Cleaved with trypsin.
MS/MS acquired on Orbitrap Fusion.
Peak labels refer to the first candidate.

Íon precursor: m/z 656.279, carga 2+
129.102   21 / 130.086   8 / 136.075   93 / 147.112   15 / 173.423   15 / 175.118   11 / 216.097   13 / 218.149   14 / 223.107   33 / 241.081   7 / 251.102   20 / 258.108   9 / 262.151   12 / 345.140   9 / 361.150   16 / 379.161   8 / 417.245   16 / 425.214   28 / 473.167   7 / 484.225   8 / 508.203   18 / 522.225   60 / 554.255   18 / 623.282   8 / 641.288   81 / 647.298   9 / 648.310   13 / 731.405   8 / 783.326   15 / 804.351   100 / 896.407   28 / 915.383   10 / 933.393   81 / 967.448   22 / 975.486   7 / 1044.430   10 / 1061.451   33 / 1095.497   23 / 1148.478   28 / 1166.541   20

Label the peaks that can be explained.
175.118 y1 +R | 262.151 y2 +S | 425.214 y3 +Y | 554.255 y4 +E | 641.288 y5 +S | 804.351 y6 +Y | 933.393 y7 +E | 1061.451 y8 +Q | 1148.478 y9 +S | 251.102 b2 +YS | 379.161 b3 +Q | 508.203 b4 +E | 623.282 y5-18 | 915.383 y7-18 | 1044.430 y8-17 | 522.225 y8-18^2 | 361.150 b3-18 | 223.107 a2 | 216.097 int SQ | 258.108 int QE | 345.140 int SQE | 136.075 imm Y

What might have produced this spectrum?
YSQEYSEYSR (prob. 0.99)